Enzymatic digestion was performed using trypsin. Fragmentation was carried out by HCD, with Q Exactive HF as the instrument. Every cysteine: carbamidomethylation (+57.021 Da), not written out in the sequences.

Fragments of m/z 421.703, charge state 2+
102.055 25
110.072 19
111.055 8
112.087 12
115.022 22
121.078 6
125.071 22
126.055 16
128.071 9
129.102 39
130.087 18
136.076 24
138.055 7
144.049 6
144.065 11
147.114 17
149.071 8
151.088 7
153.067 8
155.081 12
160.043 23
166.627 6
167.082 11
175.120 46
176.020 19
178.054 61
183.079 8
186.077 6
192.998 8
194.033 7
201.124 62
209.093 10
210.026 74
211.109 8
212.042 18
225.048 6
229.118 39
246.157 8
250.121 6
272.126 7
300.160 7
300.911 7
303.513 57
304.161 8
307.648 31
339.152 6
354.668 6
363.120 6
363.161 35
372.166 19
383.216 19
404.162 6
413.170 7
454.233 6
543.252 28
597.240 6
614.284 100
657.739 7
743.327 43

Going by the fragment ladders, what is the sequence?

Neutral mass 841.391 Da (precursor m/z 421.703, 2+).

Stepping through the y ions from the C-terminus, beginning from water plus a proton (19.018):
y1 175.120: +156.102 = R
y2 246.157: +71.037 = A
y3 383.216: +137.059 = H
y4 543.252: +160.036 = C(+57.02)
y5 614.284: +71.032 = A
y6 743.327: +129.043 = E
The whole peptide (MH+) lies 99.07 above the last y ion, matching V

Series: b; read from: N-terminus; start: a proton (1.007):
b2 229.118: +228.111 = a gap, perhaps D + L/I, or E + V, or M + P
b3 300.160: +71.042 = A
b5 597.240: +297.080 = a gap, perhaps C(+57.02) + H
From the last b ion to the whole peptide (MH+, less water): 227.15 = a gap, perhaps A + R, or K + V

VEACHAR, calculated mass 841.386 Da, is the peptide that was matched.

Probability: 99%
Peaks accounted for: 614.284 y5, 201.124 a2, 175.120 y1, 743.327 y6, 229.118 b2, 363.161 y6-H2O^2, 307.648 y5^2, 543.252 y4, 102.055 immonium E, 372.166 y6^2, 110.072 immonium H, 383.216 y3, 112.087 immonium R-NH3, 246.157 y2, 211.109 b2-H2O, 300.160 b3, 272.126 y4^2, 597.240 b5